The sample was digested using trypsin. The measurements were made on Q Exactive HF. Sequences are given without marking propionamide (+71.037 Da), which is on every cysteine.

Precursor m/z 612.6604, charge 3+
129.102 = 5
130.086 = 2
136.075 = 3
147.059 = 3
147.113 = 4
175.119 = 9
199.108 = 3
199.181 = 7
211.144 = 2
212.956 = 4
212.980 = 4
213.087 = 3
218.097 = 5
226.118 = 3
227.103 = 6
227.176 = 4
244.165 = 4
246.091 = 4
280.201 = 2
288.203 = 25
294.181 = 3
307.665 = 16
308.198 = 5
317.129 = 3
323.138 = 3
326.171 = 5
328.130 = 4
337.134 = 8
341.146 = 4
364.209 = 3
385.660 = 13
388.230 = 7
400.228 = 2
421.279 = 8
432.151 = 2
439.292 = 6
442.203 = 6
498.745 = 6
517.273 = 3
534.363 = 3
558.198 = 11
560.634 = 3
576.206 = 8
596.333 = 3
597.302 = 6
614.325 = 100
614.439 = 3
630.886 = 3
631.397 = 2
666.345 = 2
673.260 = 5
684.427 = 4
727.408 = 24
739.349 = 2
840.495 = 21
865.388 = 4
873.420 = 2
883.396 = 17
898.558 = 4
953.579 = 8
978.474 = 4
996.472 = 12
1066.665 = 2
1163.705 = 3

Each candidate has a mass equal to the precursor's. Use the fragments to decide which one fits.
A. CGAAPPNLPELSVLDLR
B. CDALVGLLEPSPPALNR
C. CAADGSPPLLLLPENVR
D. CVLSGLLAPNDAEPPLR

Selected: C, CAADGSPPLLLLPENVR. Matched b and y ions by option: 3 for A, 1 for B, 19 for C and 2 for D.

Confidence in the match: almost certain
Identified fragments: 614.325 (y5) | 727.408 (y6) | 840.495 (y7) | 883.396 (b9) | 307.665 (y5++) | 996.472 (b10) | 558.198 (b6-H2O) | 175.119 (y1) | 953.579 (y8) | 576.206 (b6) | 421.279 (int PPLL) | 199.181 (int LL-CO) | 388.230 (y3) | 597.302 (y5-NH3) | 227.103 (int PE) | 673.260 (b7) | 308.198 (int PPL) | 218.097 (a2) | 227.176 (int LL) | 246.091 (b2) | 865.388 (b9-H2O) | 978.474 (b10-H2O) | 341.146 (int PEN) | 199.108 (int PE-CO) | 1163.705 (y10) | 364.209 (y6++) | 534.363 (int PPLLL) | 630.886 (y11++) | 147.059 (a1) | 317.129 (b3) | 517.273 (y4) | 432.151 (b4) | 1066.665 (y9) | 211.144 (int PL)